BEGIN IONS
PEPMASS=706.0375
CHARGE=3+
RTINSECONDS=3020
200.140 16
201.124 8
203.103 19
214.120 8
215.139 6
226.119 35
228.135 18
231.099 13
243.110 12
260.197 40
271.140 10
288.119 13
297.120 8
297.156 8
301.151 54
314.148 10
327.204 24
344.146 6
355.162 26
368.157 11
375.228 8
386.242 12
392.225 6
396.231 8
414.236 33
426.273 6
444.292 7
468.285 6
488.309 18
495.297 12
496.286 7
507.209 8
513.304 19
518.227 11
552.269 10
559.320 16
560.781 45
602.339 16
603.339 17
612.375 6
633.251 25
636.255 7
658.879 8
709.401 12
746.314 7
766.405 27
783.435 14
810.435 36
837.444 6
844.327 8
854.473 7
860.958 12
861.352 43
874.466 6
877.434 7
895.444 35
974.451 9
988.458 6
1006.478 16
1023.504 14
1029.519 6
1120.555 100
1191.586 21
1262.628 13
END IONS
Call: SVNLVVNGAAAPQEYDLDIK
Certainty: secure
Mods: none; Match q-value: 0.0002; Protein's organism: Galleria mellonella; Precursor neutral mass: 2115.091 Da; Order not fixed by the main ion series: S1-N3, N7-G8, I19-K20
Assignments: [(200.140, "internal-NL-CO"), (214.120, "internal-VN"), (226.119, "internal-PQ"), (228.135, "internal-NL"), (243.110, "internal-NGA"), (260.197, "y2"), (271.140, "internal-VNG"), (297.156, "internal-APQ"), (301.151, "b3"), (314.148, "internal-NGAA"), (327.204, "internal-VNL"), (344.146, "internal-DLD"), (355.162, "internal-PQE"), (375.228, "y3"), (386.242, "a4"), (414.236, "b4"), (426.273, "internal-VNLV"), (488.309, "y4"), (495.297, "b5-H2O"), (507.209, "internal-YDLD"), (513.304, "b5"), (518.227, "internal-PQEY"), (552.269, "y9-NH3^2+"), (560.781, "y9^2+"), (603.339, "y5"), (612.375, "b6"), (633.251, "internal-PQEYD"), (766.405, "y6"), (783.435, "b8"), (837.444, "b9-NH3"), (854.473, "b9"), (877.434, "y7-H2O"), (895.444, "y7"), (1006.478, "y8-NH3"), (1023.504, "y8"), (1120.555, "y9"), (1191.586, "y10"), (1262.628, "y11")]

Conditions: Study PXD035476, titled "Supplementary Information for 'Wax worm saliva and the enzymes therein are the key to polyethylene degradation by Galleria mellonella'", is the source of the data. Sample organism: Galleria mellonella. Recorded for this sample: material: saliva; time: larva; medium: beeswax. The digestion used trypsin. The instrument in this experiment was Q Exactive HF.